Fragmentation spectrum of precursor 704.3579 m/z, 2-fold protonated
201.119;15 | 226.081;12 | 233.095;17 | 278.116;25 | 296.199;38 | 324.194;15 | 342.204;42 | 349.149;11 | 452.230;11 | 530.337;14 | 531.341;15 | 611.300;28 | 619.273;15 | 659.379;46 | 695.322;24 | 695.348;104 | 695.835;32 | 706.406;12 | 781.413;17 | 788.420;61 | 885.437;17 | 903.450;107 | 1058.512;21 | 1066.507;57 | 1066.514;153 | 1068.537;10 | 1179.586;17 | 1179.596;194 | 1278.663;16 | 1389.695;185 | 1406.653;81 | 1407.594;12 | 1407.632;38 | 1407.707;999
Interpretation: EVIYDEENLKR
ID confidence: very strong, 99%
Modifications: none
Formula: C61H98N16O22
Backbone bonds with an ion: 7 of 10
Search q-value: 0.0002
Specificity: one end was not made by the enzyme
Fragment assignments:
1407.707,parent
1179.596,y9
1066.514,y8
903.450,y7
695.348,parent-H2O²⁺
788.420,y6
659.379,y5
342.204,b3
695.835,parent-NH3²⁺
885.437,y7-H2O
1278.663,y10
324.194,b3-H2O
530.337,y4
452.230,y7²⁺

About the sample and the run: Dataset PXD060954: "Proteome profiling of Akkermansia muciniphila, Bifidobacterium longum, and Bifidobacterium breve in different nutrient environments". In terms of species, the sample is from Akkermansia muciniphila ATCC BAA-835. Proteolytic enzyme: trypsin. Tandem mass spectra were obtained on timsTOF Pro.